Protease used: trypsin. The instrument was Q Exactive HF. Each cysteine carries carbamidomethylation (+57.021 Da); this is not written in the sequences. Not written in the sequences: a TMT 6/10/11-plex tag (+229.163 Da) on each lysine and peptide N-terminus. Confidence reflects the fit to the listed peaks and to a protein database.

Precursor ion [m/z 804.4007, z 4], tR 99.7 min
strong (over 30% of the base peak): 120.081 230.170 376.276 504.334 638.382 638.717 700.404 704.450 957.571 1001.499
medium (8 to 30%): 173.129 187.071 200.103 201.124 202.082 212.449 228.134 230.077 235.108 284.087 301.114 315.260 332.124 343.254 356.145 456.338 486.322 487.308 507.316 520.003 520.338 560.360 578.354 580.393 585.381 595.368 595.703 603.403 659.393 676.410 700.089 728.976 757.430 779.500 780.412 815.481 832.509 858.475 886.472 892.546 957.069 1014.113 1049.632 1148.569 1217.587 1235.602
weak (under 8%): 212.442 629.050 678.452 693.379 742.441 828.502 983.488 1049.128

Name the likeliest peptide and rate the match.
LLEDGEDFSLNDALDSSNSMQTVQK - near certain

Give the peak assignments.
120.081 immonium F, 173.129 internal SL-28, 187.071 internal GE, 201.124 internal SL, 202.082 internal SN, 228.134 internal LN, 230.077 internal ND, 230.170 cleaved tag, 235.108 internal FS, 301.114 internal NDA, 315.260 a1, 343.254 b1, 376.276 y1, 456.338 b2, 486.322 y2-18, 487.308 y2-17, 504.334 y2, 585.381 b3, 603.403 y3, 700.404 b4, 704.450 y4, 757.430 b5, 815.481 y5-17, 832.509 y5, 858.475 a6, 886.472 b6, 983.488 b7-18, 1001.499 b7, 1148.569 b8, 1217.587 b9-18, 1235.602 b9

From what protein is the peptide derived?
Keratin, type I cytoskeletal 18 (Krt18, P05784), residues 376 to 400.